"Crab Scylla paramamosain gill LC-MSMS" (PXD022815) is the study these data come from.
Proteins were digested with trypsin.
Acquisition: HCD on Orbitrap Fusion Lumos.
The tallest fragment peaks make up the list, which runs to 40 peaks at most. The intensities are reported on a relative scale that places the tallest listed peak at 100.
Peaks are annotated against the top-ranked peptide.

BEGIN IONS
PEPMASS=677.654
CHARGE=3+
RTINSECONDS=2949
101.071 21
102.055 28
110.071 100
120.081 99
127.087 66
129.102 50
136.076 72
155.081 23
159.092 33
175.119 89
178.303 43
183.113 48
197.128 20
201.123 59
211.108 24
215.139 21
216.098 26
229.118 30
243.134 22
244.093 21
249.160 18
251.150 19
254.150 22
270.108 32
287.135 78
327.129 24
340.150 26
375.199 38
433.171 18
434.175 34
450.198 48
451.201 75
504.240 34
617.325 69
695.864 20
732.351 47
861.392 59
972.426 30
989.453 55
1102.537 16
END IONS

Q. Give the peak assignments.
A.
  101.07 Q immonium
  102.06 a1
  175.12 y1
  201.12 a2
  211.11 b2-H2O
  215.14 int EL-CO
  216.10 int SQ
  229.12 b2
  243.13 int EL
  244.09 int NE
  287.14 y2-NH3
  340.15 b3-H2O
  375.20 y3
  504.24 y4
  617.33 y5
  732.35 y6
  861.39 y7
  972.43 y8-NH3
  989.45 y8
  1102.54 y9

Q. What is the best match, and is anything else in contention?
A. EVESQLNELQEDLEAER [high, 99%]

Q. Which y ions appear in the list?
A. y1, y3, y4, y5, y6, y7, y8 and y9.